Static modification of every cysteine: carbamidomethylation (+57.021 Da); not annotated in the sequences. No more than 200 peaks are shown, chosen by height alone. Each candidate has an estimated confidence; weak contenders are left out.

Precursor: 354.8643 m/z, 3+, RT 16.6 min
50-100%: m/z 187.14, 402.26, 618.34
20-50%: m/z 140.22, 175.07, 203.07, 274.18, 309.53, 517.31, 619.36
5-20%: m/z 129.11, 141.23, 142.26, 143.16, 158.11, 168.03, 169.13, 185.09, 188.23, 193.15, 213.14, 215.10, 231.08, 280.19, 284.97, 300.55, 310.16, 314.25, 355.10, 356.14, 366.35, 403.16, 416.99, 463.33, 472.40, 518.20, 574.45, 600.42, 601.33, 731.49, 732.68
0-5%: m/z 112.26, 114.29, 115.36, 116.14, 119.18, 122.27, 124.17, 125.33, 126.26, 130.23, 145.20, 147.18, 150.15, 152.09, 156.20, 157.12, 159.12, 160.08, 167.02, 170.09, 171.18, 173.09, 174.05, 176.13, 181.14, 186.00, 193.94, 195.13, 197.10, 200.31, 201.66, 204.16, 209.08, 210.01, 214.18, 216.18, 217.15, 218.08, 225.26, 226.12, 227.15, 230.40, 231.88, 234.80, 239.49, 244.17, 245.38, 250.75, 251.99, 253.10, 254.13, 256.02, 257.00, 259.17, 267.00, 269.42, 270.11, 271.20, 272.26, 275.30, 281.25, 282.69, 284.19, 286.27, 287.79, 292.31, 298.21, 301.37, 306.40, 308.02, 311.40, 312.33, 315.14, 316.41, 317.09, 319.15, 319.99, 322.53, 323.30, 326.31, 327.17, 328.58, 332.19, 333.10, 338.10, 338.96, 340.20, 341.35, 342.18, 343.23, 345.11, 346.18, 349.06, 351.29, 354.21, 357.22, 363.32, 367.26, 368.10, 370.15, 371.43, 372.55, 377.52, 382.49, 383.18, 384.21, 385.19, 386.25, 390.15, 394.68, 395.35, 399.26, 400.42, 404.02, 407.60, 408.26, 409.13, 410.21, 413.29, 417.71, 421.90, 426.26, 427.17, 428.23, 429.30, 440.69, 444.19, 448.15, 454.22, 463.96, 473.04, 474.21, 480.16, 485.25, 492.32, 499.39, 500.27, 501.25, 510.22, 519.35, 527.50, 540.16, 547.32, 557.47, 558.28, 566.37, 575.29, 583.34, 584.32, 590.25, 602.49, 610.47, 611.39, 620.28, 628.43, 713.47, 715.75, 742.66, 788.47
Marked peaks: {"175.07": "y_1", "274.18": "y_2", "402.26": "y_3", "517.31": "y_4", "618.34": "y_5", "309.53": "y_5++", "731.49": "y_6", "366.35": "y_6++", "231.08": "b_2", "472.40": "y_8-H2O++", "213.14": "b_2-H2O", "203.07": "a_2", "403.16": "y_3 M+1", "518.20": "y_4 M+1", "619.36": "y_5 M+1", "732.68": "y_6 M+1"}
Matches:
#1 TETITDKVR: 99%
Modified residues: none
Chemical formula: C44H79N13O17
Calculated mass: 1061.5717 Da
Error: -0.6 ppm
Matched intensity: 39%
Bonds covered: 7 of 8
Residues whose order the peaks leave open: T1-E2

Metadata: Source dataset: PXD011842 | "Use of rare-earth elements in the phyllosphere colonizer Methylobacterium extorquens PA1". The sample was taken from Methylorubrum extorquens PA1. The sample: strain: PA1; material: bacterial cells; setting: in planta (Arabidopsis thaliana phyllosphere). The digest was prepared with trypsin. How were the spectra acquired? On Orbitrap Fusion, using HCD. Fragment tolerance: 0.5 m/z.